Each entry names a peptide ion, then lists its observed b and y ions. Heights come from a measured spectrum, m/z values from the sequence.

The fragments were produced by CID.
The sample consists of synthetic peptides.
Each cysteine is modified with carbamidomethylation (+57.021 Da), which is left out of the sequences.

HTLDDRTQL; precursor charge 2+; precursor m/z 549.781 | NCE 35
239.114 (46)(b(2))  316.672 (3)(y(5)++)  352.198 (3)(b(3))  361.208 (2)(y(3))  369.680 (3)(b(6)++)
420.204 (3)(b(7)++)  467.225 (32)(b(4))  481.251 (1)(y(8)++)  484.233 (43)(b(8)++)  517.309 (25)(y(4))
582.252 (10)(b(5))  632.336 (57)(y(5))  738.353 (4)(b(6))  747.363 (28)(y(6))  839.401 (2)(b(7))
860.447 (100)(y(7))  961.495 (50)(y(8))

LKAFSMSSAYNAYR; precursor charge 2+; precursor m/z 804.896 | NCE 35
242.186 (7)(b(2))  313.223 (7)(b(3))  338.182 (5)(y(2))  409.219 (6)(y(3))  460.292 (9)(b(4))
462.236 (4)(b(9)++)  523.262 (16)(y(4))  531.737 (1)(y(9)++)  547.324 (9)(b(5))  575.253 (3)(y(10)++)
678.364 (21)(b(6))  686.326 (30)(y(5))  748.354 (40)(y(13)++)  757.363 (26)(y(6))  765.396 (16)(b(7))
844.395 (47)(y(7))  852.428 (8)(b(8))  923.466 (14)(b(9))  931.427 (90)(y(8))  1062.467 (56)(y(9))
1086.529 (9)(b(10))  1149.499 (87)(y(10))  1200.572 (5)(b(11))  1271.609 (6)(b(12))  1296.568 (54)(y(11))
1367.605 (100)(y(12))  1434.672 (5)(b(13))

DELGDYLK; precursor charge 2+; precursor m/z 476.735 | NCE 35
147.113 (2)(y(1))  245.077 (58)(b(2))  260.197 (1)(y(2))  354.700 (3)(y(6)++)  358.161 (19)(b(3))
415.182 (2)(b(4))  423.260 (3)(y(3))  530.209 (2)(b(5))  538.287 (4)(y(4))  595.309 (77)(y(5))
693.273 (2)(b(6))  708.393 (100)(y(6))  806.357 (5)(b(7))

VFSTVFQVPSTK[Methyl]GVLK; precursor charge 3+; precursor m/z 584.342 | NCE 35
247.144 (9)(b(2))  334.176 (1)(b(3))  422.269 (2)(y(8)++)  471.803 (1)(y(9)++)  534.292 (3)(b(5))
535.832 (2)(y(10)++)  609.366 (24)(y(11)++)  659.445 (7)(y(6))  709.424 (4)(y(13)++)  752.940 (100)(y(14)++)
826.475 (10)(y(15)++)  843.530 (1)(y(8))

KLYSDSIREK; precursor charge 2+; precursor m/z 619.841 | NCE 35
242.186 (4)(b(2))  276.155 (2)(y(2))  304.158 (2)(b(5)++)  404.216 (2)(b(7)++)  405.250 (7)(b(3))
417.719 (3)(y(7)++)  432.257 (5)(y(3))  482.267 (2)(b(8)++)  492.282 (3)(b(4))  499.251 (16)(y(8)++)
545.341 (4)(y(4))  546.788 (19)(b(9)++)  555.793 (100)(y(9)++)  607.309 (11)(b(5))  632.373 (25)(y(5))
694.341 (2)(b(6))  747.400 (11)(y(6))  807.425 (1)(b(7))  834.432 (23)(y(7))  963.526 (5)(b(8))
997.495 (38)(y(8))  1092.568 (6)(b(9))  1110.579 (20)(y(9))

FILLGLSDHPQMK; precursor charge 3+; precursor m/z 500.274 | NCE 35
261.160 (10)(b(2))  374.244 (3)(b(3))  421.695 (1)(y(7)++)  487.328 (2)(b(4))  506.748 (2)(y(9)++)
563.290 (14)(y(10)++)  611.335 (1)(b(11)++)  619.832 (100)(y(11)++)  676.374 (3)(y(12)++)